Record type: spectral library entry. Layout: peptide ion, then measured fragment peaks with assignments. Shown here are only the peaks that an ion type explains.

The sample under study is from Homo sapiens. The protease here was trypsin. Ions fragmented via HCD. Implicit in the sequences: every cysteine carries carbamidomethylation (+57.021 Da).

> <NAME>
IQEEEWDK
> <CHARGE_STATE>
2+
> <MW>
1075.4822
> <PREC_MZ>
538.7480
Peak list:
102.055/12 [immonium E]
129.102/8 [y1-18]
147.112/13 [y1]
159.091/11 [immonium W]
214.154/6 [a2]
225.123/22 [b2-17]
242.149/44 [b2]
262.139/21 [y2]
388.134/7 [int(EEE)]
448.218/19 [y3]
473.200/31 [y7-18^2+]
482.204/6 [y7^2+]
530.233/6 [precursor-17^2+]
577.260/11 [y4]
688.290/5 [y5-18]
706.301/18 [y5]
817.334/12 [y6-18]
835.344/100 [y6]
945.386/6 [y7-18]
946.376/43 [y7-17]
963.402/39 [y7]
Confidence: 0.99

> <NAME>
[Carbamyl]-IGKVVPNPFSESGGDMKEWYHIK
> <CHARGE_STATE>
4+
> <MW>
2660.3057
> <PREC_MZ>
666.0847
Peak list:
212.103/54 [int(PN)]
217.133/46 [int(PF-28)]
245.129/15 [int(PF)]
251.150/12 [int(HI)]
260.196/20 [y2]
311.171/14 [int(VPN)]
325.185/14 [b3-17]
342.213/32 [b3]
397.254/23 [y3]
410.239/17 [int(VVPN)]
424.255/17 [b4-17]
441.281/32 [b4]
523.323/39 [b5-17]
540.350/50 [b5]
560.318/13 [y4]
567.791/19 [y8^2+]
637.630/26 [y16^3+]
682.326/16 [y11^2+]
725.843/36 [y12^2+]
734.420/18 [b7-17]
746.399/17 [y5]
751.444/69 [b7]
790.367/18 [y13^2+]
833.879/100 [y14^2+]
875.444/25 [y6]
907.416/41 [y15^2+]
955.937/42 [y16^2+]
1134.572/11 [y8]
Confidence: 0.99

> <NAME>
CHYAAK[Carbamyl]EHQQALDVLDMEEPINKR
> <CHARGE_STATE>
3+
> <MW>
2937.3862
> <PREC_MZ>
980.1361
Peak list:
298.096/100 [b2]
461.160/50 [b3]
532.198/16 [b4]
603.236/14 [b5]
627.391/56 [y5]
648.779/16 [b10^2+]
684.301/14 [b11^2+]
684.798/20 [b11^2+ M+1]
756.433/26 [y6]
789.844/17 [b13-17^2+]
798.350/30 [b13^2+]
798.854/33 [b13^2+ M+1]
847.889/13 [b14^2+]
885.473/28 [y7]
941.462/18 [y16-17^2+]
974.472/25 [precursor-17^3+]
1016.508/43 [y8]
1131.544/64 [y9]
1244.631/53 [y10]
1343.707/25 [y11]
1458.728/33 [y12]
Confidence: 0.98